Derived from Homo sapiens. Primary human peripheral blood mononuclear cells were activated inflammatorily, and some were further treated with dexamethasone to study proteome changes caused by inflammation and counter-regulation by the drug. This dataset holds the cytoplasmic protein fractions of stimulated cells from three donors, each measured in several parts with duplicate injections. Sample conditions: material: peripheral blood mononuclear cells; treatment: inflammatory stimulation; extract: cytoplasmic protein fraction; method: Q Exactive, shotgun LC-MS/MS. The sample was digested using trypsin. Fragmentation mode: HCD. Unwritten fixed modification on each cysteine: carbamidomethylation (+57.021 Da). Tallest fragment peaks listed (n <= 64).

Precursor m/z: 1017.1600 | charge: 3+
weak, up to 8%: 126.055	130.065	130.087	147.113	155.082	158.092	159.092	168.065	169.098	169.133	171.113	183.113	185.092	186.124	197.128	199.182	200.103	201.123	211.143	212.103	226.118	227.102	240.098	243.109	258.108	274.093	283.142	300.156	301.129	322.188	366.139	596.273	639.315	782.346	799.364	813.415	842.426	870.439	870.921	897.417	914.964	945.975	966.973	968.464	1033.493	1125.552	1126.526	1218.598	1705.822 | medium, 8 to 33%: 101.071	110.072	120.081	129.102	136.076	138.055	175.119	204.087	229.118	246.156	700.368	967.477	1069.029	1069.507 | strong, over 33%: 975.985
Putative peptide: IDAAQNWLADPNGGPEGEEQIRGALAEAR picked at isotope +1 (medium, 70%) or IDAAQN(+0.98)WLADPNGGPEGEEQIRGALAEAR (very low, 15%)
Protein: Vinculin (VCL, P18206)
Organism: Homo sapiens
Peak assignments for the first candidate:
- 101.07: Imm-Q
- 155.08: int(GP)
- 158.09: y1-NH3+
- 159.09: Imm-W
- 175.12: y1+
- 200.10: int(AQ)
- 201.12: a2+
- 212.10: int(PN)
- 227.10: int(PE)
- 229.12: b2+
- 240.10: int(EQ-H2O)
- 243.11: int(QN)
- 246.16: y2+
- 258.11: int(EQ)
- 300.16: b3+
- 301.13: int(NW)
- 596.27: b6-NH3+
- 700.37: y13++
- 782.35: b7-NH3+
- 799.36: b7+
- 813.42: y15++
- 870.44: y17++
- 966.97: y19-H2O++
- 967.48: y19-NH3++
- 975.99: y19++
- 1033.49: y20++
- 1069.03: y21++
- 1125.55: y22++
- 1218.60: y23++